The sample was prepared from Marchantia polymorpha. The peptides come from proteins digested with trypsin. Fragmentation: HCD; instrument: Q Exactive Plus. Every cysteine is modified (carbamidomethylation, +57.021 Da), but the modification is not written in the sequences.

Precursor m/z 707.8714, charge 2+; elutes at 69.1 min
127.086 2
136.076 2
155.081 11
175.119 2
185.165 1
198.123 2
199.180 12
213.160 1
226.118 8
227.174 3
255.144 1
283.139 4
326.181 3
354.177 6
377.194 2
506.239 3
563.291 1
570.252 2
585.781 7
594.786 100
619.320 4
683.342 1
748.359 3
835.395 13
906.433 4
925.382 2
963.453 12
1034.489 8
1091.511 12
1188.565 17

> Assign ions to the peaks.
y12++ = 594.786 | y12 = 1188.565 | y7 = 835.395 | y9 = 963.453 | y11 = 1091.511 | a2 = 199.180 | int(PG) = 155.081 | int(PGA) = 226.118 | y10 = 1034.489 | y12-H2O++ = 585.781 | int(PGAGA) = 354.177 | y5 = 619.320 | y8 = 906.433 | int(PGAG) = 283.139 | b2 = 227.174 | y6 = 748.359 | y4 = 506.239 | y1 = 175.119 | y3 = 377.194 | int(PG-CO) = 127.086

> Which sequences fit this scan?
LIPGAGASEIEMAR (99%)